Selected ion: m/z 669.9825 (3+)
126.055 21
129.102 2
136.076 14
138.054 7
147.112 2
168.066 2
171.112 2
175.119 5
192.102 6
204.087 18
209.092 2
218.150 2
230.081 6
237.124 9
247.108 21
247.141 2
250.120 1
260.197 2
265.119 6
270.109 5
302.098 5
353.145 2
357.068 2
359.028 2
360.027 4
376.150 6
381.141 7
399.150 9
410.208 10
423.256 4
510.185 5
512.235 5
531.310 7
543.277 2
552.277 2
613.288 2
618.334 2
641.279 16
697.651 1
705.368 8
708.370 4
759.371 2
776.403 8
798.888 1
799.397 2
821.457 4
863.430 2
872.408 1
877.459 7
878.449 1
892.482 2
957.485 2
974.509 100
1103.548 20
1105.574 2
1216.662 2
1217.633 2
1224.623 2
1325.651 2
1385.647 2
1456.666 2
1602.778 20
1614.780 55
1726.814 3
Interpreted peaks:
- 136.076: Y immonium
- 175.119: y1
- 237.124: a2
- 247.108: b2-H2O
- 265.119: b2
- 270.109: internal-PGD
- 302.098: internal-GDE
- 376.150: b3-H2O
- 399.150: internal-EPGD
- 512.235: internal-PGDEL
- 531.310: y4
- 543.277: y10-H2O++
- 552.277: y10++
- 618.334: y5
- 641.279: internal-PGDELE
- 705.368: y6
- 759.371: y14++
- 776.403: y7
- 798.888: y15-H2O++
- 799.397: y15-H2O++ 13C
- 872.408: y16++
- 877.459: y8
- 957.485: y9-NH3
- 974.509: y9
- 1103.548: y10
- 1614.780: y15
- 1726.814: y16-NH3
Peptide candidates:
1. YTEPGDELEPTASSPMKR	0.99
Modifications: none | Theoretical neutral mass: 2006.9255 Da | Intensity explained: 67% | Backbone bonds with an ion: 11 of 17 | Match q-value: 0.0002 | Neutral mass: 2006.926 Da | Order not fixed by the main ion series: Y1-T2, G5-L8, P15-K17

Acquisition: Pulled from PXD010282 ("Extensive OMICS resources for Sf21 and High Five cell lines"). Species in the dataset: Spodoptera frugiperda and Trichoplusia ni. The sample: strain: High Five; material: cells; extract: tryptic peptides, high pH reversed-phase prefractionated; method: MaxQuant Andromeda peak list, HCD FTMS. Digestion was done with trypsin. Multiply charged fragments may be listed at their singly charged m/z, since the data were charge-deconvoluted.